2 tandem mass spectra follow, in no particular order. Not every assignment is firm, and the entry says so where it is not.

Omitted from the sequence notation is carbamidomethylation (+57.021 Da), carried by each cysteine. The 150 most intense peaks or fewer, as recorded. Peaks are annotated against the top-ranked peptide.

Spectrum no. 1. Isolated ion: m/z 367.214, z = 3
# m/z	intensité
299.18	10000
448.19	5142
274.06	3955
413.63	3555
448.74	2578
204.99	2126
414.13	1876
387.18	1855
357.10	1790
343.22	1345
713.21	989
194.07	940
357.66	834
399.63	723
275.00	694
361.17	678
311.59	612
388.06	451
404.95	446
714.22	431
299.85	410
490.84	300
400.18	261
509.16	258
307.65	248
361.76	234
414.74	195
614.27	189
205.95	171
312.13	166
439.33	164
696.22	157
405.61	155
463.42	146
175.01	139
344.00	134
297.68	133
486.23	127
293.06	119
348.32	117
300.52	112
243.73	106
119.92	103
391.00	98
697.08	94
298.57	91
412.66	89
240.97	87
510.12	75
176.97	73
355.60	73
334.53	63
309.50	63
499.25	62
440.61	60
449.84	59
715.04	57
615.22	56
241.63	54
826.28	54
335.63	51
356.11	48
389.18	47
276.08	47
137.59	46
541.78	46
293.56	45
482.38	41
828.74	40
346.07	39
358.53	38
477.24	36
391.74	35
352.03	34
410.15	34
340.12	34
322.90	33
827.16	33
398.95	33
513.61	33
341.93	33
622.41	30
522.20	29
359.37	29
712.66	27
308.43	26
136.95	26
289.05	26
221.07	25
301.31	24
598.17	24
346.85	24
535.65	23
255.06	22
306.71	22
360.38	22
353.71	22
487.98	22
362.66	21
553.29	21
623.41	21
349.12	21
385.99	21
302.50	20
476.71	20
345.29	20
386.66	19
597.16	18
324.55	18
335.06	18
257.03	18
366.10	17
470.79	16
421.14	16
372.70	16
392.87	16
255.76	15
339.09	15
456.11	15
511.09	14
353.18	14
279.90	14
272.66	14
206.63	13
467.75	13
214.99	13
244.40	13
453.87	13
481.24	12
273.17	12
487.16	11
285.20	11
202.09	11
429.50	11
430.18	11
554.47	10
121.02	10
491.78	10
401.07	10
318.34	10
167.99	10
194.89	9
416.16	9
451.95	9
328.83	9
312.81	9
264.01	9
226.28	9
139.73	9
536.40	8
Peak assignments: 357.10 (y6++ or b7++), 361.17 (parent-H2O+++), 400.18 (y7++), 413.63 (b8++)
Peptide matches:
#1 QTASPARLQK (confidence 45%)
#2 GAAVSNNIVVR (confidence 10%)
#3 something else (confidence 45%)
More than one peptide fits the precursor and some of the fragments.

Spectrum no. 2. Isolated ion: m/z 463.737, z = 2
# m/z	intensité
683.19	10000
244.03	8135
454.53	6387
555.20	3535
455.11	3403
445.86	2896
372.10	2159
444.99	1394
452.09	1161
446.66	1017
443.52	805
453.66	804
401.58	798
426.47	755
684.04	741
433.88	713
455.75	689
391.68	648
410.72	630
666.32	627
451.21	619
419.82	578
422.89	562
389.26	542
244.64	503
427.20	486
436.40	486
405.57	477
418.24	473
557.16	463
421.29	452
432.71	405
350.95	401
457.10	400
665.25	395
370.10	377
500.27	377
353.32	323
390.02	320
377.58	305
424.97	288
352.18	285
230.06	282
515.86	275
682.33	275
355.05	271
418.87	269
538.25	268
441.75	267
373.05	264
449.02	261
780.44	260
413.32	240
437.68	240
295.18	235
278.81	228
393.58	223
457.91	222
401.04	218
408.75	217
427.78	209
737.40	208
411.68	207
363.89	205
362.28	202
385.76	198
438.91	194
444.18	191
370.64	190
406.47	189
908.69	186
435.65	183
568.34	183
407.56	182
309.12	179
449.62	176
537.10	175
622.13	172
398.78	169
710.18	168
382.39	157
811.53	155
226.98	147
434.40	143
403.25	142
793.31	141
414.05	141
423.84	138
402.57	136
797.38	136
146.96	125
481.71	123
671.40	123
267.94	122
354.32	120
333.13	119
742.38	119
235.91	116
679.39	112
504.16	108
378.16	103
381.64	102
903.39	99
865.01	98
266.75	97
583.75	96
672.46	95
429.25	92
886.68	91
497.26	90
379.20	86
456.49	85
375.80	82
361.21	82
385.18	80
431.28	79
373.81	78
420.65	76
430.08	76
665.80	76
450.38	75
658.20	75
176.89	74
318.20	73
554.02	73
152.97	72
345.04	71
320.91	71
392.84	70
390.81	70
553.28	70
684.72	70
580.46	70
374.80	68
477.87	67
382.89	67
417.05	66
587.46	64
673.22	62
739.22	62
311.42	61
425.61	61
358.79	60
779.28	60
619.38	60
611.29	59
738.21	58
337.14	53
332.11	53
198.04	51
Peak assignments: -
Peptide matches: not identified

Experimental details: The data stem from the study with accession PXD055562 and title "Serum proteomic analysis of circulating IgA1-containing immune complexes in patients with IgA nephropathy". Organism: Homo sapiens. The study asks which serum proteins travel with IgA1 in circulating immune complexes in IgA nephropathy. Serum IgA1 from patients and healthy controls was purified and separated by size exclusion chromatography into three molecular forms: immune complexes, polymeric IgA1 and monomeric IgA1. Each form was proteolytically digested and its proteome profiled by LC-MS. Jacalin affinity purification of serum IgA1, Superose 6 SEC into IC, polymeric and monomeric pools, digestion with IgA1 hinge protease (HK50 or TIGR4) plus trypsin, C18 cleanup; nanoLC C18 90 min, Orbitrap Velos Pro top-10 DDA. Proteins were digested with trypsin. The peptides were measured on LTQ Orbitrap Velos. Fragment masses are of low resolution, good to about 0.5 m/z.